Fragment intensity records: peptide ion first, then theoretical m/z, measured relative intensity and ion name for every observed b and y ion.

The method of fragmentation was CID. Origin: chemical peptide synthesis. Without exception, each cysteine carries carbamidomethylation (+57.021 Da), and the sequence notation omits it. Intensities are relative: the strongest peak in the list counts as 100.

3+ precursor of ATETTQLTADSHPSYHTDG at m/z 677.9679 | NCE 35
292.11	1	y3
302.13	3	b3
403.18	6	b4
429.17	2	y4
457.19	4	y8++
500.71	14	y9++
504.23	6	b5
558.22	9	y10++
592.24	3	y5
593.74	17	y11++
628.79	14	b12++
632.29	9	b6
644.27	39	y12++
700.81	39	y13++
720.83	3	b14++
745.37	3	b7
764.84	37	y14++
776.32	7	y7
802.37	7	b15++
815.36	48	y15++
846.42	3	b8
865.88	87	y16++
870.89	4	b16++
913.38	3	y8
917.46	2	b9
921.42	27	b17++
930.41	100	y17++
980.93	3	y18++
1000.41	2	y9
1032.48	1	b10

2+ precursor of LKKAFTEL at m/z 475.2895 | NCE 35
221.16	2	b4++
242.19	13	b2
261.14	4	y2
345.22	2	b6++
362.19	6	y3
370.28	2	b3
409.74	100	b7++
418.75	29	y7++
441.32	8	b4
509.26	4	y4
580.30	3	y5
588.39	13	b5
689.43	12	b6
708.39	57	y6
818.48	22	b7
836.49	9	y7

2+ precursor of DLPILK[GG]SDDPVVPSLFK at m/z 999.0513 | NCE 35
294.18	2	y2
326.17	2	b3
407.27	2	y3
439.26	6	b4
494.30	2	y4
552.34	8	b5
591.35	100	y5
690.42	13	y6
723.39	2	y12++
779.93	10	y13++
794.48	10	b6
795.92	2	b14++
852.46	1	b15++
881.51	3	b7
885.00	79	y15++
886.54	50	y8
926.00	2	b16++
941.54	7	y16++
1001.57	2	y9
1111.56	19	b9
1116.59	11	y10
1203.63	44	y11
1307.68	7	b11
1406.75	63	b12
1445.76	16	y12
1558.85	6	y13
1590.84	1	b14
1703.92	3	b15
1850.99	2	b16

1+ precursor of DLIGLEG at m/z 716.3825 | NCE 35
318.17	3	y3
342.20	5	b3
375.19	10	y4
399.22	18	b4
488.27	19	y5
512.31	80	b5
601.36	2	y6
641.35	100	b6

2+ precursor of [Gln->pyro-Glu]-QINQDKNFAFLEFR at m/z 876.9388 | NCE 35
322.19	34	y2
339.17	6	b3
412.70	1	b7++
451.23	19	y3
465.25	1	y7++
467.22	5	b4
486.23	1	b8++
521.75	1	b9++
564.31	32	y4
582.25	13	b5
586.32	11	y9++
595.29	2	b10++
643.83	3	y10++
707.86	3	y11++
710.35	3	b6
711.38	57	y5
764.88	11	y12++
782.42	59	y6
789.88	4	b13++
821.42	2	y13++
824.39	15	b7
929.49	66	y7
971.46	10	b8
1042.50	6	b9
1043.53	100	y8
1171.63	38	y9
1189.56	4	b10
1286.65	24	y10
1302.65	3	b11
1414.71	7	y11
1431.69	8	b12
1578.76	1	b13

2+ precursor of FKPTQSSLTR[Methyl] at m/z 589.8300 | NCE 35
189.13	2	y1
276.17	17	b2
452.25	27	y8++
474.27	2	b4
490.30	2	y4
516.30	4	y9++
577.33	4	y5
705.39	3	y6
806.44	3	y7
903.49	100	y8

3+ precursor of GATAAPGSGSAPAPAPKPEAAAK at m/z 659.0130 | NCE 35
372.19	12	b5
574.33	1	y12++
613.29	1	b8
681.87	4	y15++
725.39	2	y16++
753.90	2	y17++
802.43	100	y18++
837.94	7	y19++
873.46	2	y20++

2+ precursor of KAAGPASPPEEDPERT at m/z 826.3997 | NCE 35
276.17	4	y2
328.20	2	b4
496.29	3	b6
502.26	100	y4
535.24	8	y9++
583.32	20	b7
617.29	6	y5
662.80	3	y12++
680.37	2	b8
691.32	3	y13++
726.83	2	y14++
746.33	6	y6
762.35	5	y15++
766.87	13	b15++
777.43	1	b9
875.37	2	y7
906.47	5	b10
972.43	8	y8
1035.51	7	b11
1069.48	73	y9
1150.54	87	b12
1156.51	13	y10
1227.55	2	y11
1324.60	9	y12
1376.63	3	b14
1381.62	7	y13
1452.66	4	y14
1523.70	3	y15

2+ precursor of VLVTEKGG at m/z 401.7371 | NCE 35
213.16	47	b2
295.66	5	y6++
312.23	12	b3
352.20	3	y7++
390.20	5	y4
413.28	2	b4
491.25	32	y5
590.31	100	y6
703.40	3	y7

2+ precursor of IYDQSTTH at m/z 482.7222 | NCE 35
257.12	2	y2
277.15	24	b2
344.65	2	y6++
358.17	7	y3
392.18	8	b3
426.18	7	y7++
445.20	13	y4
520.24	3	b4
573.26	10	y5
688.29	100	y6
851.35	15	y7